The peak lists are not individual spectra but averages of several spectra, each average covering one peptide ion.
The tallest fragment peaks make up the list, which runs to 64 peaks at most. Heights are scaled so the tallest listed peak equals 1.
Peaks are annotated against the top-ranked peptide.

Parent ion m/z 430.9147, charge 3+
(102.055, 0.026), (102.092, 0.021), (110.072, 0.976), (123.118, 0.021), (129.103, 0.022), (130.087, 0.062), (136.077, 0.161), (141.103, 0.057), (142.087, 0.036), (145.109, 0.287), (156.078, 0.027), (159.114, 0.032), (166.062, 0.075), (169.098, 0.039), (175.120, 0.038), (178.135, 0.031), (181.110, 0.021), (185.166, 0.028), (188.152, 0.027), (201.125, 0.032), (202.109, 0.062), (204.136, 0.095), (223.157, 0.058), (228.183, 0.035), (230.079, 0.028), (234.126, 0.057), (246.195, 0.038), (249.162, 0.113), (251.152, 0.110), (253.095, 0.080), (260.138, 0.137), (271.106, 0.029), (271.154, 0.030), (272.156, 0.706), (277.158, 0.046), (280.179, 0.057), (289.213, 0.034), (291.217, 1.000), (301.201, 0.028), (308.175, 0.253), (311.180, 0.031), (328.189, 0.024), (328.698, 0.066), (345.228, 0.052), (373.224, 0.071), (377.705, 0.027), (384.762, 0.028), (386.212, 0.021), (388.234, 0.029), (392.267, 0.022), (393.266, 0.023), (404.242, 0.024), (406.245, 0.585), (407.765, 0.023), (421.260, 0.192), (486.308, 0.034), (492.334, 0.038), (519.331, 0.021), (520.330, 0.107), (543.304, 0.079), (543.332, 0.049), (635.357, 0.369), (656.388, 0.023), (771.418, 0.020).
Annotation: y1 +K[+144.1021] at 291.217; y2 +D at 406.245; y3 +H at 543.304; y3 2+ at 272.156; y4 +L at 656.388; y4 2+ at 328.698; y5 +D at 771.418; y5 2+ at 386.212; b1 +[+144.1021]-Y at 308.175; b2 +L at 421.260; b3 +V at 520.330; b4 +D at 635.357; y2-H2O at 388.234; a1 at 280.179; a2 at 393.266; a3 at 492.334; internal LH-CO at 223.157; internal LH at 251.152; internal HD at 253.095; internal LVD at 328.189; imm. H at 110.072; imm. Y at 136.077; intact tag at 145.109
Plausible peptides:
  [+144.1021]-YLVDLHDK[+144.1021] [99%]
Chemical formula: C54[13C]6H95N13[15N]2O16
Monoisotopic mass: 1289.7223 Da

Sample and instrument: The sample comes from Plasmodium falciparum. The peptide ions were fragmented by HCD.